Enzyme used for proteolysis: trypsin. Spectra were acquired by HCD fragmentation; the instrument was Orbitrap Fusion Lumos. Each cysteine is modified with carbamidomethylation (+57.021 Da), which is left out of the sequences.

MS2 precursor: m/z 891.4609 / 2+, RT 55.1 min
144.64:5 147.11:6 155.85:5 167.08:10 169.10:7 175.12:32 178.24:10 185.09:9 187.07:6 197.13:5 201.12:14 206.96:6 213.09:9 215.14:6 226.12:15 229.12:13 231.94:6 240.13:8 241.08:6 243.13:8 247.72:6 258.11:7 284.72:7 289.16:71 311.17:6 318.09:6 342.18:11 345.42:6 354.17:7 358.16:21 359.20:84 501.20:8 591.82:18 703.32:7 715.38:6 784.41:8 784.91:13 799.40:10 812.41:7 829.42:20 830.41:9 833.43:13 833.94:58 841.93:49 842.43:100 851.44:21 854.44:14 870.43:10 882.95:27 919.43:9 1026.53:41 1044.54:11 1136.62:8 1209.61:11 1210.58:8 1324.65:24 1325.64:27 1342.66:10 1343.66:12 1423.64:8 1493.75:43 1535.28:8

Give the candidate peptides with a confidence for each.
1) DLEIERPILGQNDNR, 99%

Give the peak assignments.
* 175.12 = y1
* 201.12 = a2
* 229.12 = b2
* 289.16 = y2
* 358.16 = b3
* 501.20 = y4-NH3
* 591.82 = y10(2+)
* 703.32 = y6
* 833.94 = y14(2+)
* 882.95 = p-NH3(2+)
* 1026.53 = y9
* 1136.62 = b10
* 1493.75 = b13

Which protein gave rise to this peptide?
Protein NDRG3 (Ndrg3, Q9QYF9), residues 234 to 248.

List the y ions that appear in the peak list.
y1, y2, y6, y9, y10 and y14.